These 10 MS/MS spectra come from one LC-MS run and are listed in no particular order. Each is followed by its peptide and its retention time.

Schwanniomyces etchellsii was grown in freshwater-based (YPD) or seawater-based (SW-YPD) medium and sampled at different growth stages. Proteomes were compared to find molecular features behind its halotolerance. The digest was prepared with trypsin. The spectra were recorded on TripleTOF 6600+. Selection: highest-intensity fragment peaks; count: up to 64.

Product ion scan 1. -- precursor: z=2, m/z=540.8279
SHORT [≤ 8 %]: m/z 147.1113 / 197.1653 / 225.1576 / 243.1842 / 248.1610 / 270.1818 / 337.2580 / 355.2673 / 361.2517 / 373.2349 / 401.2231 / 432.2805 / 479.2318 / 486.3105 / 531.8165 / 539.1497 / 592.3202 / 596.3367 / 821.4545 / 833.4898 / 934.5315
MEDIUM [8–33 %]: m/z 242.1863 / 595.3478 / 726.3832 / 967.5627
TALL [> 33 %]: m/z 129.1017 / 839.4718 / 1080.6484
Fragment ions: 147.1113 is y1 +K | 248.1610 is y2 +T | 361.2517 is y3 +L | 432.2805 is y4 +A | 595.3478 is y5 +Y | 726.3832 is y6 +M | 839.4718 is y7 +I | 967.5627 is y8 +K | 242.1863 is b2 +IK | 355.2673 is b3 +I | 486.3105 is b4 +M | 833.4898 is b7 +YAL | 934.5315 is b8 +T | 129.1017 is y1-H2O | 821.4545 is y7-H2O | 225.1576 is b2-NH3 | 337.2580 is b3-H2O | 531.8165 is p-H2O^2+ | 1080.6484 is p | 479.2318 is internal IMYA
Best hit: IKIMYALTK
Match confidence: firm
RT: 18.7 min

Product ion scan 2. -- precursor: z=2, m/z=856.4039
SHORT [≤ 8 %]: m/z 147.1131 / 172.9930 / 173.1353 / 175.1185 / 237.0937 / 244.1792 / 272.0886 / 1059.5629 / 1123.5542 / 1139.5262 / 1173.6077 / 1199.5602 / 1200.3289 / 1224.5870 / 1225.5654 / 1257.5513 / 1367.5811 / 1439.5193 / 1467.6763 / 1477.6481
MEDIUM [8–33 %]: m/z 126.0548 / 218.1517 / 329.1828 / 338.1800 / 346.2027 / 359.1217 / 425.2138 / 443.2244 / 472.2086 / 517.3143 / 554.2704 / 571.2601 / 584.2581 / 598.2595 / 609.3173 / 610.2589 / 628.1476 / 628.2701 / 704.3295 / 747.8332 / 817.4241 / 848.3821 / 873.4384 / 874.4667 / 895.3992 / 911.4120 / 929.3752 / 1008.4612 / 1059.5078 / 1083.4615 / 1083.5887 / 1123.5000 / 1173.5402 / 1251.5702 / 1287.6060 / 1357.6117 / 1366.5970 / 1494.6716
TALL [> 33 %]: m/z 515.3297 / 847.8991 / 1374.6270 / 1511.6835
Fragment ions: 147.1131 is y1 +K | 218.1517 is y2 +A | 346.2027 is y3 +Q | 704.3295 is y6 +DQD | 1059.5078 is y9 +NQI | 1173.5402 is y10 +N | 1287.6060 is y11 +N | 1374.6270 is y12 +S | 1511.6835 is y13 +H | 338.1800 is b3 +SLH | 425.2138 is b4 +S | 895.3992 is b8 | 1123.5000 is b10 +ID | 1251.5702 is b11 +Q | 1366.5970 is b12 +D | 1494.6716 is b13 +Q | 747.8332 is b13^2+ | 329.1828 is y3-NH3 | 443.2244 is y4-H2O | 1357.6117 is y12-NH3 | 1477.6481 is b13-NH3 | 847.8991 is p-NH3^2+ | 359.1217 is internal DQD
Best hit: SLHSNNNQIDQDQAK
Match confidence: firm
RT: 5.2 min

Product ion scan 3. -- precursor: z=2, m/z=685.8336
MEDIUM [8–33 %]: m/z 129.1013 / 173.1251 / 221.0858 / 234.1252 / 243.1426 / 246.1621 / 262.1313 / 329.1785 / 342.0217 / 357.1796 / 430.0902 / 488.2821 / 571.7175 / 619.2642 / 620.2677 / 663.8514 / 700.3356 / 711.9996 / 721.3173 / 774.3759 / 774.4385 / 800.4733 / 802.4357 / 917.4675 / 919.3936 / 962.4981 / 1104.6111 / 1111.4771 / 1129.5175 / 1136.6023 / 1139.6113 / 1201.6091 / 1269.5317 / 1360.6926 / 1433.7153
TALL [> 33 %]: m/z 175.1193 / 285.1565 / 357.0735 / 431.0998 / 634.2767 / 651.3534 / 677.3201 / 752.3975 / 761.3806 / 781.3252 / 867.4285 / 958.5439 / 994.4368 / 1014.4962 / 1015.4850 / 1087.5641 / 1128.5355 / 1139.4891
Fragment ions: 175.1193 is y1 +R | 246.1621 is y2 +A | 488.2821 is y4 +EL | 651.3534 is y5 +Y | 752.3975 is y6 +T | 867.4285 is y7 +D | 1014.4962 is y8 +F | 1128.5355 is y9 +N | 357.1796 is b3 +LEN | 619.2642 is b5 +FD | 994.4368 is b8-H2O | 329.1785 is a3 | 677.3201 is p-NH3^2+
Best hit: LENFDTYELAR
Match confidence: firm
RT: 21.6 min

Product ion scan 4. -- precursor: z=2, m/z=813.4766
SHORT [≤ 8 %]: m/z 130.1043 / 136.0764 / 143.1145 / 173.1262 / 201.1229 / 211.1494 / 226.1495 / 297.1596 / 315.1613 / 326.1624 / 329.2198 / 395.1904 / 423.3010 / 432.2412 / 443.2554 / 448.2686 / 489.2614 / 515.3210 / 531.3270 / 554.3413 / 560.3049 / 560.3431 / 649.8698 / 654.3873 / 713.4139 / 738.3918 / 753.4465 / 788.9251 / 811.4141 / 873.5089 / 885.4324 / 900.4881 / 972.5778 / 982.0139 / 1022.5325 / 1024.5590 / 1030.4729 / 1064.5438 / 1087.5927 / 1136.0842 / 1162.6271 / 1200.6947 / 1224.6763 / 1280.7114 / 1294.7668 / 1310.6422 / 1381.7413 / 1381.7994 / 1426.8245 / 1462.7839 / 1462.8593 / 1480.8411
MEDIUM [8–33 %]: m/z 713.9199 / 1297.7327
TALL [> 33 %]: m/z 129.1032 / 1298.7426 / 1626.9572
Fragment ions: 560.3431 is y5 | 873.5089 is y8 +EAI | 972.5778 is y9 +V | 1087.5927 is y10 +D | 1200.6947 is y11 +L | 1297.7327 is y12 +P | 713.4139 is y13^2+ +K | 201.1229 is b2 +SI | 329.2198 is b3 +K | 654.3873 is b6 +PLD | 753.4465 is b7 +V | 129.1032 is y1-H2O | 1280.7114 is y12-NH3 | 173.1262 is a2
Best hit: SIKPLDVEAIINSVK
Match confidence: firm
RT: 32.0 min

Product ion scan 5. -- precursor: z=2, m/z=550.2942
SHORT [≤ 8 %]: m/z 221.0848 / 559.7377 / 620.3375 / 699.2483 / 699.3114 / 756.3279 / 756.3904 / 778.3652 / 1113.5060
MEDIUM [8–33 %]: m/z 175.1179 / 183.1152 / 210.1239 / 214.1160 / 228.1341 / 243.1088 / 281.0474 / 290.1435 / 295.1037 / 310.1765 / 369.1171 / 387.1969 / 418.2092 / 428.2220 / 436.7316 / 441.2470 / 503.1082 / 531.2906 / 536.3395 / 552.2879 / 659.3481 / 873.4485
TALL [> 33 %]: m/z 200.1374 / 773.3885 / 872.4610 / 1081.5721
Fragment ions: 175.1179 is y1 +R | 290.1435 is y2 +D | 418.2092 is y3 +Q | 531.2906 is y4 +L | 659.3481 is y5 +Q | 773.3885 is y6 +N | 387.1969 is y6^2+ | 872.4610 is y7 +V | 436.7316 is y7^2+ | 228.1341 is b2 +QV | 441.2470 is b4 +VN | 428.2220 is y7-NH3^2+ | 210.1239 is b2-H2O | 310.1765 is b3-NH3 | 552.2879 is b5-NH3 | 200.1374 is a2 | 243.1088 is internal NQ
Best hit: QVVNQLQDR
Match confidence: firm
RT: 8.9 min

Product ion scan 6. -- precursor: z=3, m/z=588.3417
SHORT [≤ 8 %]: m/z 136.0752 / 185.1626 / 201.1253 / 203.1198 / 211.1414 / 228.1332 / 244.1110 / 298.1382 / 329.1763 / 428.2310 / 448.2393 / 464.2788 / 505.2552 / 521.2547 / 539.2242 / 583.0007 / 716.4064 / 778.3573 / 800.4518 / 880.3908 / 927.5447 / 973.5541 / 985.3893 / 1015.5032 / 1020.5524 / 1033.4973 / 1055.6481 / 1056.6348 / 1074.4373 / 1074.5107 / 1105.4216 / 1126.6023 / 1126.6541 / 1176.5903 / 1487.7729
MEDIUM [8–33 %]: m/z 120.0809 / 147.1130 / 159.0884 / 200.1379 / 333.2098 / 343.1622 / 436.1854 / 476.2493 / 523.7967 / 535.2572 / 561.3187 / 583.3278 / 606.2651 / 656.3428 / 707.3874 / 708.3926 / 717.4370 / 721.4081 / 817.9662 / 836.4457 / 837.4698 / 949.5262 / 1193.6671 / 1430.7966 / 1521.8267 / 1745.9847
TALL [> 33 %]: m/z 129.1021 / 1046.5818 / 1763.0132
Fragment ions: 147.1130 is y1 +K | 333.2098 is y3 +SV | 448.2393 is y4 +D | 561.3187 is y5 +I | 708.3926 is y6 +F | 836.4457 is y7 +Q | 949.5262 is y8 +L | 1046.5818 is y9 +P | 523.7967 is y9^2+ | 1193.6671 is y10 +F | 1521.8267 is y13 +AEK | 817.9662 is y14^2+ +L | 717.4370 is b6 | 464.2788 is b8^2+ +PL | 1430.7966 is b12 | 129.1021 is y1-H2O | 707.3874 is b12-NH3^2+ | 800.4518 is b14-NH3^2+ | 1763.0132 is p | 211.1414 is internal PL | 476.2493 is internal AEKF | 120.0809 is imm. F
Best hit: KLAEKFPLQFIDSVK
Match confidence: firm
RT: 25.6 min

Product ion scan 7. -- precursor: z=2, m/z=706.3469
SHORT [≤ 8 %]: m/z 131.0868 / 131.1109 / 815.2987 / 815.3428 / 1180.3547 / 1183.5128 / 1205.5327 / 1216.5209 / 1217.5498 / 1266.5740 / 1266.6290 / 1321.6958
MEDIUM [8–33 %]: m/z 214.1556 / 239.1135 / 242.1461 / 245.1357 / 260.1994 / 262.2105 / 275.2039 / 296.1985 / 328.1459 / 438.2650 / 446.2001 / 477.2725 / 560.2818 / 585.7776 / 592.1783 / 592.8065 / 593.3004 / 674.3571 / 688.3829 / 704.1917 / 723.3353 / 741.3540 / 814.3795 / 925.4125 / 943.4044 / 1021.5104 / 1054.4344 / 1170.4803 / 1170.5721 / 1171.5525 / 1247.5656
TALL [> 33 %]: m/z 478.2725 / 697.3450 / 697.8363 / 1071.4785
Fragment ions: 275.2039 is y2 +KK | 438.2650 is y3 +Y | 943.4044 is y7 | 242.1461 is b2 +QI | 1054.4344 is y8-NH3 | 1266.5740 is y10-NH3 | 1247.5656 is b10-H2O | 214.1556 is a2
Best hit: QIVQEC[+57.0215]ESYKK
Match confidence: firm
RT: 6.9 min

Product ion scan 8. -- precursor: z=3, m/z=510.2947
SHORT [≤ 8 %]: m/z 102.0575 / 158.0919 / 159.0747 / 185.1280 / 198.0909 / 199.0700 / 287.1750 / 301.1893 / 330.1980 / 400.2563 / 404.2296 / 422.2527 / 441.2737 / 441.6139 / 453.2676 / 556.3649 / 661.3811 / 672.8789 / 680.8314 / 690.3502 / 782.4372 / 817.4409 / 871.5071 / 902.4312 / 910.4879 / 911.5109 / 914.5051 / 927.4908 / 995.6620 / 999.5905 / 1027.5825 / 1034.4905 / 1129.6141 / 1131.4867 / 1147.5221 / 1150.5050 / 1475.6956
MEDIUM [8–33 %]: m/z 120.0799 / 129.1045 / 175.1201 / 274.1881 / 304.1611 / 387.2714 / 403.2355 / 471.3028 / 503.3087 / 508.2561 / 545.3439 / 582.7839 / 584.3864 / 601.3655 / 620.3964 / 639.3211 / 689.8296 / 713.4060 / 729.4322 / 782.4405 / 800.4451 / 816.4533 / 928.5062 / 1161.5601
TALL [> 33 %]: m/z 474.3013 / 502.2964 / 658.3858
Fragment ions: 175.1201 is y1 +R | 304.1611 is y2 +E | 403.2355 is y3 +V | 502.2964 is y4 +V | 601.3655 is y5 +V | 301.1893 is y5^2+ | 658.3858 is y6 +G | 729.4322 is y7 +A | 816.4533 is y8 +S | 1129.6141 is y11 +ALE | 400.2563 is b4 | 584.3864 is b6 +AL | 713.4060 is b7 +E | 800.4451 is b8 +S | 928.5062 is b10 +AG | 1027.5825 is b11 +V | 158.0919 is y1-NH3 | 927.4908 is y9-H2O | 782.4405 is b8-H2O | 910.4879 is b10-H2O | 159.0747 is internal SA | 185.1280 is internal IA
Best hit: SKIAALESAGVVVER
Match confidence: firm
RT: 18.1 min

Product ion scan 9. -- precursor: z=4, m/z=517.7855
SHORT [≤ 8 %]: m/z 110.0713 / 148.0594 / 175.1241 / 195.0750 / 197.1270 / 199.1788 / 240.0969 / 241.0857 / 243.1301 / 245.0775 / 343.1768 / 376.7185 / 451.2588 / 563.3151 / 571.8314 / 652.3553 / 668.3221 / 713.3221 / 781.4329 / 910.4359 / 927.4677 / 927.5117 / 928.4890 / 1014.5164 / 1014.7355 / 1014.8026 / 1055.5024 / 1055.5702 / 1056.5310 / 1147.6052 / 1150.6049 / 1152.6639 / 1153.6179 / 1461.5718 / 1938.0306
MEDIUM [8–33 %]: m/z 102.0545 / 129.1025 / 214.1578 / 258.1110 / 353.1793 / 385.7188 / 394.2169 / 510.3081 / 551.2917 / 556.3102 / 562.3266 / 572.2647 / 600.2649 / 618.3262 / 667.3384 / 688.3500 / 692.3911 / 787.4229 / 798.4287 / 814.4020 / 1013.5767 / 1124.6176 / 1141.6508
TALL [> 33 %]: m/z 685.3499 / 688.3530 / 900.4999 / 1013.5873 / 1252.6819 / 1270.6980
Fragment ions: 551.2917 is y4 | 688.3530 is y5 +H | 787.4229 is y6 +V | 394.2169 is y6^2+ | 900.4999 is y7 +L | 1013.5873 is y8 +I | 1141.6508 is y9 +Q | 1270.6980 is y10 +E | 692.3911 is y11^2+ +I | 652.3553 is y16^3+ | 556.3102 is b5 | 685.3499 is b6 +E | 343.1768 is b6^2+ | 798.4287 is b7 +I | 927.4677 is b8 +E | 1124.6176 is y9-NH3 | 562.3266 is y9-H2O^2+ | 1252.6819 is y10-H2O | 1938.0306 is y16-NH3 | 667.3384 is b6-H2O | 668.3221 is b6-NH3 | 910.4359 is b8-NH3 | 1150.6049 is b10-H2O | 240.0969 is internal EQ-H2O | 245.0775 is internal DE | 258.1110 is internal EQ | 102.0545 is imm. E | 110.0713 is imm. H
Best hit: IKQADEIEQILVHQFTR
Match confidence: firm
RT: 31.0 min

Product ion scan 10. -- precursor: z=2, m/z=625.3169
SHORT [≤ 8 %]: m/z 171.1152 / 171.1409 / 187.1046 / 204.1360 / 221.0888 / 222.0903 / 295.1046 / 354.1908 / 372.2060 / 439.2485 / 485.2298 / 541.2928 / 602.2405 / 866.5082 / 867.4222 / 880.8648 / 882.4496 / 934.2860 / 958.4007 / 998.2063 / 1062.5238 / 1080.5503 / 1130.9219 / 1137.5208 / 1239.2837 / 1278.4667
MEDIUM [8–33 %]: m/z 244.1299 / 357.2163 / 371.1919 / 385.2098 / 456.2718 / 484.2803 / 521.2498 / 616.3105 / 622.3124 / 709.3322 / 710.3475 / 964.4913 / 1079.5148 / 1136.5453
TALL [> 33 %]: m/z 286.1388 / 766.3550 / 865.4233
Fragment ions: 521.2498 is y5 | 622.3124 is y6 +T | 709.3322 is y7 +S | 766.3550 is y8 +G | 865.4233 is y9 +V | 964.4913 is y10 +V | 1079.5148 is y11 +D | 1136.5453 is y12 +G | 171.1152 is b2 +IG | 286.1388 is b3 +D | 385.2098 is b4 +V | 484.2803 is b5 +V | 541.2928 is b6 +G | 616.3105 is p-H2O^2+ | 244.1299 is internal VGS | 371.1919 is internal GDVV
Best hit: IGDVVGSTGSTEK
Match confidence: firm
RT: 8.4 min